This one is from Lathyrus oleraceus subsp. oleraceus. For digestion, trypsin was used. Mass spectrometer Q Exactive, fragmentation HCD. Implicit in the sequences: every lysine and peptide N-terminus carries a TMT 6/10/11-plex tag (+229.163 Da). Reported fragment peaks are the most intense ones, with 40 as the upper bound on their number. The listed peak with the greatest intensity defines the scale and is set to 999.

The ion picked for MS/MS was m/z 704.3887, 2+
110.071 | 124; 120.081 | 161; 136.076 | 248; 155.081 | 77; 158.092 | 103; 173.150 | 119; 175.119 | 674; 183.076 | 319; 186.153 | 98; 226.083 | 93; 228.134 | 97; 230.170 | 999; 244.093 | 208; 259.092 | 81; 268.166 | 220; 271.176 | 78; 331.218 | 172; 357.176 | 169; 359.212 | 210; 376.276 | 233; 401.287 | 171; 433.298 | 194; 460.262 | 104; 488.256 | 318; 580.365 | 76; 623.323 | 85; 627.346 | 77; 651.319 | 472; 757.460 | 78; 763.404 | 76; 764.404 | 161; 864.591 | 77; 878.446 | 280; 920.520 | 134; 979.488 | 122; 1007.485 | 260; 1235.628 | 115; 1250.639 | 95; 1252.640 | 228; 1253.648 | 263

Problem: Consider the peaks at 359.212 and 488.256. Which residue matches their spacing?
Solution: Delta = 129.044; match: glutamate (E) (residue mass 129.043).

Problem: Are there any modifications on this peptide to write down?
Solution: None.

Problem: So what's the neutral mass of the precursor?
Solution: Multiplying (m/z − 1.00728) by 2 gives a neutral mass of 1406.763 Da.

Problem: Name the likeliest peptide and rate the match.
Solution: EEYINELIR
Assignment confidence: 0.99

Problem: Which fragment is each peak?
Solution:
136.076 Y immonium
158.092 y1-NH3
175.119 y1
226.083 internal NE-H2O
228.134 internal IN
230.170 intact tag
244.093 internal NE
271.176 y2-NH3
331.218 a1
357.176 internal INE
359.212 b1
401.287 y3
460.262 a2
488.256 b2
623.323 a3
627.346 y5-NH3
651.319 b3
757.460 y6
764.404 b4
878.446 b5
920.520 y7
979.488 a6
1007.485 b6

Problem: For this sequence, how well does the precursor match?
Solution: The calculated m/z is 704.3877, so the error is +1.4 ppm.

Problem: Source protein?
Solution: 60S ribosomal protein L7-4 (KIW84_013959, A0A9D5GYW1, Pisum sativum), residues 233 to 241.

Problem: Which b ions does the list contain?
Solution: b1, b2, b3, b4, b5 and b6.